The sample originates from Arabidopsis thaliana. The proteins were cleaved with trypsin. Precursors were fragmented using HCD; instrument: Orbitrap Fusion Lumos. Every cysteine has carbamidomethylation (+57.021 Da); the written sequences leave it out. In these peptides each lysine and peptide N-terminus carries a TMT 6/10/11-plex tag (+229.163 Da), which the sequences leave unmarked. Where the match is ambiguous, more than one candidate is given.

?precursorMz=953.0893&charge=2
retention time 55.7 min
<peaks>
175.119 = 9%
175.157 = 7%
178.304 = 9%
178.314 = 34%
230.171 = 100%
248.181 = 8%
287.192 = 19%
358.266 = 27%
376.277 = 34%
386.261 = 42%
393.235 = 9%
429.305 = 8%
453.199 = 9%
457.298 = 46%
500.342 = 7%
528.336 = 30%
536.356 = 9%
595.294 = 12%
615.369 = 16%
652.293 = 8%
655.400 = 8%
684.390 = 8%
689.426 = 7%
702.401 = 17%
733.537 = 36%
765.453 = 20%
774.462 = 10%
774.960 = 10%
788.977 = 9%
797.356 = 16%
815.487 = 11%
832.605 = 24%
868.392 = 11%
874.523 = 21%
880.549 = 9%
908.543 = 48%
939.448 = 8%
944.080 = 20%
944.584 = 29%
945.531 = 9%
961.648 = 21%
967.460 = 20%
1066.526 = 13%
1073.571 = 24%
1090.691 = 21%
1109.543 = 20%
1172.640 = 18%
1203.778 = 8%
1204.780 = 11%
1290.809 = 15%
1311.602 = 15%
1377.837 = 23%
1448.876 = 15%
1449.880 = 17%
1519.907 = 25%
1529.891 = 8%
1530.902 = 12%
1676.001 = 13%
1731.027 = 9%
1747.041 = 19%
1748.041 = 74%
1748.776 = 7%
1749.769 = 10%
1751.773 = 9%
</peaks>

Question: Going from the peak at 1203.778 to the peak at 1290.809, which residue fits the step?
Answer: A residue mass of 87.032, that of serine (S), matches the observed gap of 87.031.

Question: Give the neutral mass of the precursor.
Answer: 1904.164 Da, calculated as (m/z − 1.00728) × 2.

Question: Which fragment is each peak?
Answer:
y1: 376.277
y2: 733.537
y3: 832.605
y4: 961.648
y5: 1090.691
y6: 1203.778
y7: 1290.809
y8: 1377.837
y8^2+: 689.426
y9: 1448.876
y10: 1519.907
b1: 287.192
b2: 386.261
b3: 457.298
b4: 528.336
b5: 615.369
b6: 702.401
b7: 815.487
b9: 1073.571
b10: 1172.640
b11: 1529.891
b11^2+: 765.453
b6-18: 684.390
a2: 358.266
a3: 429.305
a4: 500.342
prec-18^2+: 944.080
intact tag: 230.171
prec-18^2+ iso1: 944.584
y6 iso1: 1204.780
y9 iso1: 1449.880
b11 iso1: 1530.902

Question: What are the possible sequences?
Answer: GVAASSLEEVKK [confident]

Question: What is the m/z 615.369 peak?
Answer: m/z 615.369, ion b5, the first 5 residues (GVAAS), charge 1+.

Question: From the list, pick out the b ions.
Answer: b1, b2, b3, b4, b5, b6, b7, b9, b10 and b11.

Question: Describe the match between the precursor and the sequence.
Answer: Calculated m/z: 953.0848; error: +4.7 ppm.